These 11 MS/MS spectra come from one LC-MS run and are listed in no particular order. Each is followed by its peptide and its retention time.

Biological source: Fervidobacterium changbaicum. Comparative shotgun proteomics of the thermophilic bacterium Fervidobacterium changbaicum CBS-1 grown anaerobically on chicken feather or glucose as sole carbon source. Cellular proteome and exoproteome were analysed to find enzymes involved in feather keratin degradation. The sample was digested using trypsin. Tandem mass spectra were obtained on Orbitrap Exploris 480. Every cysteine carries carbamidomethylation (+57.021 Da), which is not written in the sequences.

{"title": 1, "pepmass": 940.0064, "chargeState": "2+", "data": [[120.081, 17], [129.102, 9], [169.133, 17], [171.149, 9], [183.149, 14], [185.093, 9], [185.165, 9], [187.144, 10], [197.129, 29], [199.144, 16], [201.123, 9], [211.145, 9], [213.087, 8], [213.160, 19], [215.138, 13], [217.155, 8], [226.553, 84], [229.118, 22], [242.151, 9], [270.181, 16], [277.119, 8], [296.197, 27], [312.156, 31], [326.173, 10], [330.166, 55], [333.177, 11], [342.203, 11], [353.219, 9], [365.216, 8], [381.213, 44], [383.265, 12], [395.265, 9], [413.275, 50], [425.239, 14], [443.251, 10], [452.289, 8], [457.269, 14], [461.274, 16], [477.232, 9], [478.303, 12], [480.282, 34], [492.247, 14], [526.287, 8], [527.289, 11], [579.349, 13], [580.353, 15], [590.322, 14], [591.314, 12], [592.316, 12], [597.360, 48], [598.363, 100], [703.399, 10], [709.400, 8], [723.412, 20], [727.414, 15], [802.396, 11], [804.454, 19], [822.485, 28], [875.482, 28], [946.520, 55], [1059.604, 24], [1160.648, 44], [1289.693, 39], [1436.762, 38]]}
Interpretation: IDTLFETIAATLEKGEK [99%]
What each peak is: immonium F 120.08, y1-H2O 129.10, a2 201.12, b2 229.12, b3-H2O 312.16, b3 330.17, y3 333.18, b4-H2O 425.24, b4 443.25, y4 461.27, internal DTLF 477.23, b5 590.32, y6 703.40, b7-H2O 802.40, y7 804.45, y8 875.48, y9 946.52, y10 1059.60, y11 1160.65, b12 1289.69, y13 1436.76
Eluted at 99.5 min

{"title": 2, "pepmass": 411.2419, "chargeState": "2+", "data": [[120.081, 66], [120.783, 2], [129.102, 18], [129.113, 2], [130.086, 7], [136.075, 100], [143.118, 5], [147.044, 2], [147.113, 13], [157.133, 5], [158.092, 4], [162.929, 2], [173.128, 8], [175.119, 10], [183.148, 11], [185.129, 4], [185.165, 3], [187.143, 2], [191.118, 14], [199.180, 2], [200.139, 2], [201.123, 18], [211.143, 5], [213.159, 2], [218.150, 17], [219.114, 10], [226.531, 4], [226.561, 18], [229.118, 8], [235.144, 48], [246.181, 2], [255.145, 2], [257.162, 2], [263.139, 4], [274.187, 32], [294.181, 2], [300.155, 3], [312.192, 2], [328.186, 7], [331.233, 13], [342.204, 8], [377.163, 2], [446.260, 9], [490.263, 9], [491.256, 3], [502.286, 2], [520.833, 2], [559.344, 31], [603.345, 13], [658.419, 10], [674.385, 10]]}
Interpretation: YVIDIAK [99%]
What each peak is: y1-H2O 129.10, y1-NH3 130.09, immonium Y 136.08, y1 147.11, internal IA-CO 157.13, internal IA 185.13, internal VI-CO 185.17, y2-H2O 200.14, y2-NH3 201.12, internal VI 213.16, y2 218.15, internal ID 229.12, a2 235.14, b2 263.14, internal DIA 300.16, internal VID 328.19, y3 331.23, internal IDI 342.20, y4 446.26, b4 491.26, y5 559.34, y6 658.42
Eluted at 50.0 min

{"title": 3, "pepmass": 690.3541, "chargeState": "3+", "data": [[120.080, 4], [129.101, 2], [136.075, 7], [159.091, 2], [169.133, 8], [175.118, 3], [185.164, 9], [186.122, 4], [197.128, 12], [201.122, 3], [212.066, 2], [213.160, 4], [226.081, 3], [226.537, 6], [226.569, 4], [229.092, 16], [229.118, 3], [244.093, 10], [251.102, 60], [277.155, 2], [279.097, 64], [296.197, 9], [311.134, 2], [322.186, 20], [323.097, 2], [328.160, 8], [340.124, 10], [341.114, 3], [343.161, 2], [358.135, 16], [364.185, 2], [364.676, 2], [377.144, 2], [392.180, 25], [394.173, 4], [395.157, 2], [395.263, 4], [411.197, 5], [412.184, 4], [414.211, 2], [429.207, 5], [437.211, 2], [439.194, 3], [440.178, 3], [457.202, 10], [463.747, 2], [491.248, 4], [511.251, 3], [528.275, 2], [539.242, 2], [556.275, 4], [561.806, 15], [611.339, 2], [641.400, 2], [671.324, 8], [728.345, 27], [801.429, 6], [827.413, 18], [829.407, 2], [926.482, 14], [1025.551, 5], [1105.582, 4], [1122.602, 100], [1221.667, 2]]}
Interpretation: DYLVENNVPVVVGPHDFR [99%]
What each peak is: immonium F 120.08, immonium Y 136.08, internal VP-CO 169.13, y1 175.12, internal LV-CO 185.16, internal VP 197.13, internal VE-CO 201.12, internal LV 213.16, internal EN-H2O 226.08, internal NN 229.09, internal VE 229.12, internal EN 244.09, a2 251.10, internal YL 277.16, b2 279.10, internal VPV 296.20, y2 322.19, internal NNV 328.16, internal ENN-H2O 340.12, internal VEN 343.16, internal ENN 358.14, a3 364.19, y6++ 364.68, b3 392.18, internal VPVV 395.26, y7++ 414.21, y3 437.21, internal VENN 457.20, y8++ 463.75, b4 491.25, y10++ 561.81, y11++ 611.34, y5 671.32, y6 728.35, y7 827.41, y8 926.48, y9 1025.55, y10-NH3 1105.58, y10 1122.60, y11 1221.67
Eluted at 75.5 min

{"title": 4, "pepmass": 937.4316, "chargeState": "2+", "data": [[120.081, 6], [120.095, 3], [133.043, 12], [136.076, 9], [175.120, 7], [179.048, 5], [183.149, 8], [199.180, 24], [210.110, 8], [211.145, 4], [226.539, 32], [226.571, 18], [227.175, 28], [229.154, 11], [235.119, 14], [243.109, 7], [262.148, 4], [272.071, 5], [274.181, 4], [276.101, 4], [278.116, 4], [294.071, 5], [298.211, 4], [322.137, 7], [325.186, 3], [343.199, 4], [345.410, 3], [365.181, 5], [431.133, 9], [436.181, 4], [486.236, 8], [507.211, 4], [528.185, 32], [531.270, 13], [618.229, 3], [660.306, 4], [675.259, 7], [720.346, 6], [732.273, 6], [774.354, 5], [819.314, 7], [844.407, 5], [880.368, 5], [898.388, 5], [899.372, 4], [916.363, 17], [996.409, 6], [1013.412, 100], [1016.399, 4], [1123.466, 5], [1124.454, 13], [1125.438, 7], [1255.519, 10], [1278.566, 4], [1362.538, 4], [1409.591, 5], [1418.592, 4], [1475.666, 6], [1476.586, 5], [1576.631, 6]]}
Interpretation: ILATGYNQPPSGFPHCD [99%]
What each peak is: immonium F 120.08, immonium C(cam) 133.04, immonium Y 136.08, a2 199.18, b2 227.18, internal PH 235.12, internal NQ 243.11, y2 294.07, b3 298.21, internal TGY 322.14, internal LATG 343.20, y3 431.13, internal TGYN 436.18, internal PPSGF 486.24, y9++ 507.21, y4 528.19, y5 675.26, y6 732.27, y7 819.31, b8-NH3 844.41, y8 916.36, y9 1013.41, y10-H2O 1123.47, y10-NH3 1124.45, y11 1255.52, y12 1418.59, y14 1576.63
Eluted at 60.7 min

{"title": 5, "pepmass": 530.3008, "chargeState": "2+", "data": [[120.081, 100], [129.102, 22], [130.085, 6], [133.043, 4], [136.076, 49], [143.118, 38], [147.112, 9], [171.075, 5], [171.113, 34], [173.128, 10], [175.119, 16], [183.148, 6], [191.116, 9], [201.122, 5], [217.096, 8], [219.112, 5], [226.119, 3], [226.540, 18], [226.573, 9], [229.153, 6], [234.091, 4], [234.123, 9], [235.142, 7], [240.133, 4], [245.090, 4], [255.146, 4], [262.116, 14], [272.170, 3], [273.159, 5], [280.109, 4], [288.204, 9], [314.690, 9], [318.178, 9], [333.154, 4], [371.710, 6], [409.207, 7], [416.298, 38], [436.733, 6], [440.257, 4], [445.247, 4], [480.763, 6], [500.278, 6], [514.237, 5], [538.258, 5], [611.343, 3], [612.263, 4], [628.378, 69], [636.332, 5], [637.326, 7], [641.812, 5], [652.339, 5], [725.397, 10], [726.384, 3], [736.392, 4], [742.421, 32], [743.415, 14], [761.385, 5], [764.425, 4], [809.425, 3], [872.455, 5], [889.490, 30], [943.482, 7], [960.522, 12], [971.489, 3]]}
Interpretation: VAFNPDLRK [99%]
What each peak is: immonium F 120.08, y1-H2O 129.10, y1-NH3 130.09, a2 143.12, y1 147.11, b2 171.11, internal AF-CO 191.12, internal AF 219.11, internal FN-CO 234.12, internal FN 262.12, y5++ 314.69, b3 318.18, internal AFN 333.15, y6++ 371.71, y3 416.30, y7-NH3++ 436.73, y7++ 445.25, y8++ 480.76, y5-NH3 611.34, y5 628.38, y6-NH3 725.40, y6 742.42, y7-NH3 872.46, y7 889.49, y8-NH3 943.48, y8 960.52
Eluted at 51.9 min

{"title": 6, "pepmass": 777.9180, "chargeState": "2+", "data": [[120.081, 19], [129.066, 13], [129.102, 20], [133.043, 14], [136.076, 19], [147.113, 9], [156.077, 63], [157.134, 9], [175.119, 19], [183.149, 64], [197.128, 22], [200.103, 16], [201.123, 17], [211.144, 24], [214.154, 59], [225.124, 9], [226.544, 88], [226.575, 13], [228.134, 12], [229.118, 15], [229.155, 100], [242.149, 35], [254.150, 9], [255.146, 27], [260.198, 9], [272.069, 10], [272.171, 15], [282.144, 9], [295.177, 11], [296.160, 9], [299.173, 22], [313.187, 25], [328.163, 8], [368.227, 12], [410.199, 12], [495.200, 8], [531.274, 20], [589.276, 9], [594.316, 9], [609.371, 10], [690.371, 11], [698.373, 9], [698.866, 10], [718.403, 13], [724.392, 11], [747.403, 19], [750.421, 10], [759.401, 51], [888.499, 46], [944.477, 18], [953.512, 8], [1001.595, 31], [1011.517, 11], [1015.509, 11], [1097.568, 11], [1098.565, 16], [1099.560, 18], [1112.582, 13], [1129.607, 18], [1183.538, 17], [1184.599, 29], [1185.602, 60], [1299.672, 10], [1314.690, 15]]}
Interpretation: QIALNAGYDGAIIVH [99%]
What each peak is: immonium Y 136.08, y1 156.08, a2 214.15, b2-NH3 225.12, b2 242.15, y2 255.15, b3-H2O 295.18, b3-NH3 296.16, b3 313.19, y3 368.23, b6-NH3 594.32, y6 609.37, y7 724.39, y9 944.48, y10 1015.51
Eluted at 73.9 min

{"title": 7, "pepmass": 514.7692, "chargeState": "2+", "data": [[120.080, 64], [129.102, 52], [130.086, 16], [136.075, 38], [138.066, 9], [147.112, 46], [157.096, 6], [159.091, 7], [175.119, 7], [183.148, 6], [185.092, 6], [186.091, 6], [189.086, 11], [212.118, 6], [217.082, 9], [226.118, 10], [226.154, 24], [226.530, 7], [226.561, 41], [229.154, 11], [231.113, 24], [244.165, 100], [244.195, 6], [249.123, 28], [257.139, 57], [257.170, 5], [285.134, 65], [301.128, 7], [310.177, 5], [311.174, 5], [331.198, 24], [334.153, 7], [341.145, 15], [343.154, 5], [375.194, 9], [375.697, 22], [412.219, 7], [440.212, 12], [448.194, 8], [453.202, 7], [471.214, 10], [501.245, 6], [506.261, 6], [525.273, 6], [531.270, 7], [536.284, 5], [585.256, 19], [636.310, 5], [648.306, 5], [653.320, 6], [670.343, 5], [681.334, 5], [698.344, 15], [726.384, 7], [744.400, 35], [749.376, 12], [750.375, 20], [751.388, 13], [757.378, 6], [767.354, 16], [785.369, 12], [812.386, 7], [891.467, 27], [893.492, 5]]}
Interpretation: HFWNLSPK [99%]
What each peak is: immonium F 120.08, y1-H2O 129.10, y1-NH3 130.09, y1 147.11, internal SP-CO 157.10, immonium W 159.09, internal SP 185.09, y2-H2O 226.15, y2 244.17, a2 257.14, b2 285.13, internal WN 301.13, y3 331.20, internal FW 334.15, internal NLSP 412.22, internal FWN 448.19, b3-H2O 453.20, b3 471.21, internal WNLS 501.25, prec-NH3++ 506.26, b4 585.26, a5 670.34, b5 698.34, y6-H2O 726.38, y6 744.40, a6 757.38, b6-H2O 767.35, b6 785.37, y7 891.47
Eluted at 47.7 min

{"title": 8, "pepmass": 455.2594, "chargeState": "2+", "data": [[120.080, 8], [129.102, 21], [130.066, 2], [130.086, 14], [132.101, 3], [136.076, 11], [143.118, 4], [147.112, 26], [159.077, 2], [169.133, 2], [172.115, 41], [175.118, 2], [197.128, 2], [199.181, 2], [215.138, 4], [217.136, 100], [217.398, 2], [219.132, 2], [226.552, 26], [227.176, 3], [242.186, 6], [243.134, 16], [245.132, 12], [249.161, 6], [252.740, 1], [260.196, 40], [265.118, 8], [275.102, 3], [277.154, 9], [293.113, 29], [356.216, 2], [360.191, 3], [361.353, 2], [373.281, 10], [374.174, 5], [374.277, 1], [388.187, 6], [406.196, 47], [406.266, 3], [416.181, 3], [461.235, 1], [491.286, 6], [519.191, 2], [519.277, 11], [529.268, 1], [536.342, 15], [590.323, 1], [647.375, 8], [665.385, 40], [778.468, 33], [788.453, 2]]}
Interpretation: MLEYILK [99%]
What each peak is: y1-H2O 129.10, y1-NH3 130.09, immonium Y 136.08, y1 147.11, internal IL-CO 199.18, internal LE-CO 215.14, a2 217.14, internal IL 227.18, y2-H2O 242.19, internal LE 243.13, b2 245.13, internal YI-CO 249.16, y2 260.20, internal EY-CO 265.12, internal EY-H2O 275.10, internal YI 277.15, internal EY 293.11, y3 373.28, b3 374.17, internal LEY-H2O 388.19, internal LEY 406.20, internal LEYI 519.28, y4 536.34, y5-H2O 647.38, y5 665.39, y6 778.47
Eluted at 66.6 min

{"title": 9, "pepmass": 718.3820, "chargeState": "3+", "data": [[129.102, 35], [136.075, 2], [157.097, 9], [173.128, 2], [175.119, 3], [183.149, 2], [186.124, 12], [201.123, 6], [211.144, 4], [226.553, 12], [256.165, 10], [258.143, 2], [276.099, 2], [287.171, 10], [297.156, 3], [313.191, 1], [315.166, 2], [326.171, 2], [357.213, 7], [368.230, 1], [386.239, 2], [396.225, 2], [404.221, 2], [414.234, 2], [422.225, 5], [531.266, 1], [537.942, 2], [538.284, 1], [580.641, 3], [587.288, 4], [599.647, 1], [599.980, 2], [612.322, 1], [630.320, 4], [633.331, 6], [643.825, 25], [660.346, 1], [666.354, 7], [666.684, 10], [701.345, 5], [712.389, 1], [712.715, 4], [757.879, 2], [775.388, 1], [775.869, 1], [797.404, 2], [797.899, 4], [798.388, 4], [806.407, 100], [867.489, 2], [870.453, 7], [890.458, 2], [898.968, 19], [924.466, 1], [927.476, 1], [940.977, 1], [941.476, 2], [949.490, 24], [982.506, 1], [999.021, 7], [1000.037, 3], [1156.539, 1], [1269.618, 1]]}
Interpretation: GVVTGKPLDLGGSEGRPEATGR [99%]
What each peak is: a2 129.10, b2 157.10, internal VT-CO 173.13, y1 175.12, internal PL-CO 183.15, internal GK 186.12, internal VT 201.12, internal PL 211.14, b3 256.17, internal VTG 258.14, internal TGK 287.17, internal LGGS 315.17, internal PLD 326.17, b4 357.21, a5 386.24, b5-H2O 396.23, y4 404.22, b5 414.23, y8++ 422.23, y12++ 587.29, y6 630.32, y19+++ 633.33, y13++ 643.83, y20+++ 666.35, y20+++ 13C 666.68, y14++ 701.35, y15++ 757.88, y16-H2O++ 797.40, y16-NH3++ 797.90, y16++ 806.41, b9 867.49, y17++ 870.45, y18-NH3++ 890.46, y18++ 898.97, y19-NH3++ 940.98, y19-NH3++ 13C 941.48, y19++ 949.49, y20++ 999.02, y12-NH3 1156.54, y13-NH3 1269.62
Eluted at 37.6 min

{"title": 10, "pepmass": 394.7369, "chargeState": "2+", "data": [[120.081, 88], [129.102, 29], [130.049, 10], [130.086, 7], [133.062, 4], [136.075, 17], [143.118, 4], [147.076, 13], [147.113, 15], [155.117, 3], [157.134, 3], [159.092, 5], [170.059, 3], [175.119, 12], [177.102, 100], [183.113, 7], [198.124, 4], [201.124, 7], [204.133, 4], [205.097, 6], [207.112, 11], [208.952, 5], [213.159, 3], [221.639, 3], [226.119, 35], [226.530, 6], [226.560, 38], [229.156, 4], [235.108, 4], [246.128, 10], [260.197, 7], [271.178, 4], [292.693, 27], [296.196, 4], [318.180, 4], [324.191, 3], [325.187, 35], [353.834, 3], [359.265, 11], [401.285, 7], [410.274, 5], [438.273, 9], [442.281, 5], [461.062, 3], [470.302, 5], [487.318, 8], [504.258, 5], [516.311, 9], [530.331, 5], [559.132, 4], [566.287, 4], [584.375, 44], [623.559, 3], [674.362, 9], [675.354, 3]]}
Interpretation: GFPQVLK [98%]
What each peak is: immonium F 120.08, y1-H2O 129.10, y1-NH3 130.09, y1 147.11, a2 177.10, internal PQ-CO 198.12, b2 205.10, internal VL 213.16, internal PQ 226.12, y2 260.20, y5++ 292.69, internal PQV 325.19, y3 359.27, internal PQVL 438.27, y4-NH3 470.30, y4 487.32, y5 584.38
Eluted at 52.2 min

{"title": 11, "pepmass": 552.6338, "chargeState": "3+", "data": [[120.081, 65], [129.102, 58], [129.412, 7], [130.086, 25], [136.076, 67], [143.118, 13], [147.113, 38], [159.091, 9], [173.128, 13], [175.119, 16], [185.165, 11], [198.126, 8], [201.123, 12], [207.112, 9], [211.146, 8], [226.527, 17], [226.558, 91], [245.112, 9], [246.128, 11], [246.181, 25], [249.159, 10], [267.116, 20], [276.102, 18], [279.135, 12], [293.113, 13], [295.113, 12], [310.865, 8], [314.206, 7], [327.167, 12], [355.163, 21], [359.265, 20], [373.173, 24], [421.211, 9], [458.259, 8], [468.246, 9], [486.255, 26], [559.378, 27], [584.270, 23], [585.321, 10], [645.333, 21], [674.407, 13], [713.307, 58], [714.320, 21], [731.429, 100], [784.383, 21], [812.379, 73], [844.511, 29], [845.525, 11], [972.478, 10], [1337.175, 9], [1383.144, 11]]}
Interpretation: KYEYEVIGDSIIVK [99%]
What each peak is: y1-H2O 129.10, y1-NH3 130.09, immonium Y 136.08, y1 147.11, internal SI-CO 173.13, internal SI 201.12, y2 246.18, internal YE 293.11, internal SII 314.21, y3 359.27, internal IGDS 373.17, b3 421.21, y5 559.38, b4 584.27, y6 674.41, b5 713.31, y7 731.43, a6 784.38, b6 812.38, y8 844.51
Eluted at 67.1 min